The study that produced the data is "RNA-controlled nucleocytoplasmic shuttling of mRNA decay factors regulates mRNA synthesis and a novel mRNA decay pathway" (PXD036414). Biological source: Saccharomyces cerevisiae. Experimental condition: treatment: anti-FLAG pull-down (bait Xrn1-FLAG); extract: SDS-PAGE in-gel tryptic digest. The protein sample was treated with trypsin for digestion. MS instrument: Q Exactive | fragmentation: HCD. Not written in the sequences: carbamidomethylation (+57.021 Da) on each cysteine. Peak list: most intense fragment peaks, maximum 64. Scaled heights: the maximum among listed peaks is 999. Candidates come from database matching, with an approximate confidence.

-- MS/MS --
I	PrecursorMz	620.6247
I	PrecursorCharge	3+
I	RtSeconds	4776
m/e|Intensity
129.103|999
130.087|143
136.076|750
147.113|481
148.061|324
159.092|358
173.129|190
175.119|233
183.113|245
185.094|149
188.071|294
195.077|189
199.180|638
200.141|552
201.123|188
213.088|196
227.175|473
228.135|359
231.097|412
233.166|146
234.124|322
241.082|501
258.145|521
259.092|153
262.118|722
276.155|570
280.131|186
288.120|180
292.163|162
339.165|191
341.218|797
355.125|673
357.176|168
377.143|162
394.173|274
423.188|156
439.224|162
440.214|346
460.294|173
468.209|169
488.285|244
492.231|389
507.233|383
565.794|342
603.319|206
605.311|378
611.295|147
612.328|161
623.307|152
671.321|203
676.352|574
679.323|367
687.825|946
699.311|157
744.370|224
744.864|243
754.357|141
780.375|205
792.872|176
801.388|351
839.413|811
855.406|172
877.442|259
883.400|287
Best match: EENIEDYKYAITDEK
Estimated confidence: 0.99
Formula: C81H122N18O32
Calculated mass: 1858.8473 Da
Error: +2.7 ppm
Bonds covered: 11 of 14
Species: Saccharomyces cerevisiae
Annotation: y1-H2O 129.103; y1-NH3 130.087; imm Y 136.076; y1 147.113; internal NI-CO 200.141; internal NI 228.135; a2 231.097; b2-H2O 241.082; y2-H2O 258.145; b2 259.092; y2 276.155; internal ENI-H2O 339.165; b3-H2O 355.125; internal ENI 357.176; b4-H2O 468.209; y4 492.231; y9²⁺ 565.794; y5 605.311; y10²⁺ 623.307; y6 676.352; y11-NH3²⁺ 679.323; y11²⁺ 687.825; y12²⁺ 744.370; b13²⁺ 792.872; y13²⁺ 801.388; y7 839.413